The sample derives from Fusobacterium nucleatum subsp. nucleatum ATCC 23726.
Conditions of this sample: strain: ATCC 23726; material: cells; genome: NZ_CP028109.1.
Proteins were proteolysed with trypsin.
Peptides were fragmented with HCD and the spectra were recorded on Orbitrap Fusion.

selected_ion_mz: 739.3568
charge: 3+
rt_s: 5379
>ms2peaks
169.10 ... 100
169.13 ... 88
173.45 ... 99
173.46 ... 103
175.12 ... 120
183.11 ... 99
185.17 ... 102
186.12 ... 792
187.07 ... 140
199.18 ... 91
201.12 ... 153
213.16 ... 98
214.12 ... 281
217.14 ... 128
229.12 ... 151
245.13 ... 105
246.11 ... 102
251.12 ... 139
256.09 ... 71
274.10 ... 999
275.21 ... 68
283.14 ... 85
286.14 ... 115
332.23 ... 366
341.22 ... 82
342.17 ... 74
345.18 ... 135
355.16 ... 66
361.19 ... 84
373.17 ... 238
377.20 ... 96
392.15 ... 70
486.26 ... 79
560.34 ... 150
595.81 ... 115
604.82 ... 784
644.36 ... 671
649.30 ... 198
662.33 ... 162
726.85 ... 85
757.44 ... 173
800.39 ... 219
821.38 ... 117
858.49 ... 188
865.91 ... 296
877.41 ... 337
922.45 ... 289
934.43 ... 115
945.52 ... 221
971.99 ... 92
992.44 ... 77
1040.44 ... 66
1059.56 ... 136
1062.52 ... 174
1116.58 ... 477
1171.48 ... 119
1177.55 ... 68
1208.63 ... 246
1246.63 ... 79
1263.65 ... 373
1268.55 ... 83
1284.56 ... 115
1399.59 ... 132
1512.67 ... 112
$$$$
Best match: SGEVLMFEN(+0.98)TRFEDLDGKK
How sure: confident, 99%
PTMs: deamidation on N9 | Formula: C96H150N24O34S | Theoretical neutral mass: 2215.0467 Da | Protein: Phosphoglycerate kinase (pgk, Q8RFN7) | Order not fixed by the main ion series: S1-E3, T10-D14, L15-D16
Annotated peaks:
m/z 274.10: b3
m/z 604.82: y10++
m/z 332.23: y3
m/z 865.91: y14++
m/z 922.45: y15++
m/z 1208.63: y10
m/z 373.17: b4
m/z 800.39: y13++
m/z 662.33: y11++
m/z 560.34: y5
m/z 345.18: a4
m/z 595.81: y10-H2O++
m/z 286.14: internal GEV
m/z 246.11: a3
m/z 971.99: y16++
m/z 726.85: y12++
m/z 486.26: b5
m/z 256.09: b3-H2O
m/z 392.15: internal FEN(+0.98)
m/z 275.21: y2
m/z 355.16: b4-H2O